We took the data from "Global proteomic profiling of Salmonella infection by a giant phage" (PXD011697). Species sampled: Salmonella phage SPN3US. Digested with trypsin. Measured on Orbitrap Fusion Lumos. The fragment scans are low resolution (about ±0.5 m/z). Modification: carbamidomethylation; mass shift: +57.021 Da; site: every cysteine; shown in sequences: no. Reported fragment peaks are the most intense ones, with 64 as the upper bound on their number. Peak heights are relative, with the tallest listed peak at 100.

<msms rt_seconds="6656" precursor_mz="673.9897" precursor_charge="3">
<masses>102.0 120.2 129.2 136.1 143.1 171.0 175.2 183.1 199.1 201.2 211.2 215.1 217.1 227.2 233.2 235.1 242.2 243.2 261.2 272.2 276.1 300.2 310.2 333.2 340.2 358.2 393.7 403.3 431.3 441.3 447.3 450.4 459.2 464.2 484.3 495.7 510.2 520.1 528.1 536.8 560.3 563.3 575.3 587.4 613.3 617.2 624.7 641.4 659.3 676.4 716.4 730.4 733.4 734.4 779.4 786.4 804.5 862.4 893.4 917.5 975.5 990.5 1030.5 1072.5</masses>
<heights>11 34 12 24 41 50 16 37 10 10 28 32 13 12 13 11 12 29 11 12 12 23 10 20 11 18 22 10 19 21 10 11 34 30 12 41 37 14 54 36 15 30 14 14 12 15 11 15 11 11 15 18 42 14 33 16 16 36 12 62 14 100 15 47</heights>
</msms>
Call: WLDHYFGASDPEVAREK (confident, 99%)
Monoisotopic mass: 2018.9486 Da
Explained intensity: 27%
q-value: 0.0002
From protein: Uncharacterized protein (SPN3US_0221, G5DEW4)
Residues: 116-132
Species: Salmonella phage
Observed mass: 2018.947 Da
Residues whose order the peaks leave open: D3-Y5, G7-A8, S9-R15, E16-K17
Assignments: 990.5 = b8 | 917.5 = y16^2+ | 495.7 = b8^2+ | 862.4 = b6 | 120.2 = Imm-F | 136.1 = Imm-Y | 300.2 = b2 | 358.2 = b5^2+ | 1030.5 = y9 | 129.2 = y1-H2O | 272.2 = a2 | 276.1 = y2